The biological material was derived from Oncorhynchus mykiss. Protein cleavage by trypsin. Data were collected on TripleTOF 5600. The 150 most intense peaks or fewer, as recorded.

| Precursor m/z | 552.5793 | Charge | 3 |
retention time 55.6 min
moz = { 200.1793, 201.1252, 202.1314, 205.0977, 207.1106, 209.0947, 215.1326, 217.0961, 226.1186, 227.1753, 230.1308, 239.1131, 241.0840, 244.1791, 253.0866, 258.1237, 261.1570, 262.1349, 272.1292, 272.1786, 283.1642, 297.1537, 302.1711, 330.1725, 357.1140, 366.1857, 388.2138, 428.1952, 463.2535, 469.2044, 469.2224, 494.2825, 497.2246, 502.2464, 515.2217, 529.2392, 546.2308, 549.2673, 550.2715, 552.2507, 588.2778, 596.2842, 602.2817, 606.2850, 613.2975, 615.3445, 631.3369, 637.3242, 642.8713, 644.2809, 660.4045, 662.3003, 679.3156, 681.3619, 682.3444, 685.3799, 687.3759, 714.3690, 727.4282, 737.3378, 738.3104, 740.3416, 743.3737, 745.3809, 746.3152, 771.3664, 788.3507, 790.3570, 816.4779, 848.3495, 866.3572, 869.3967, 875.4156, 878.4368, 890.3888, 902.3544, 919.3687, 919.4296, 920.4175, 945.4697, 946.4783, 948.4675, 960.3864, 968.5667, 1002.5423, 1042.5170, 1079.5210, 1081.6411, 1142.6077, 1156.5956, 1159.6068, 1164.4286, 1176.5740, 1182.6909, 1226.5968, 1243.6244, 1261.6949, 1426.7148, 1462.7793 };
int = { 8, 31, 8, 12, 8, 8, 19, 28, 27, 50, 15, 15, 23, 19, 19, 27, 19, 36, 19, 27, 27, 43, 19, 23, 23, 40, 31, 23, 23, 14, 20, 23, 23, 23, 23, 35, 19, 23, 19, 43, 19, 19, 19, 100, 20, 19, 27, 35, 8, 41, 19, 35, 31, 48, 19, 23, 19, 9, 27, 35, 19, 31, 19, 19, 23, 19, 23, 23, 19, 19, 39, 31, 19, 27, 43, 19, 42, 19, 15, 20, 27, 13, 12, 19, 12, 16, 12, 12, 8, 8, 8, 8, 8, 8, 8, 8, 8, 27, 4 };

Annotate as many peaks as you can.
262.1349 y2, 428.1952 b4, 497.2246 b5-H2O, 515.2217 b5, 549.2673 y5, 588.2778 y6-H2O, 606.2850 y6, 644.2809 b6-H2O, 662.3003 b6, 737.3378 y7, 790.3570 b7, 848.3495 y8-H2O, 866.3572 y8, 902.3544 b8-NH3

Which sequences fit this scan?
{"MPQASFQEMGGMVDK": "secure, 99%"}

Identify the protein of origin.
Albumin domain-containing protein (A0A8K9UW56), residues 491 to 505 (other genes whose proteins hold it: 8).

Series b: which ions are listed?
b4, b5, b6 and b7.

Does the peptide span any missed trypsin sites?
No, none.

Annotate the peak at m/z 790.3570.
mz=790.3570; ion=b7; description=the first 7 residues (MPQASFQ), charge 1+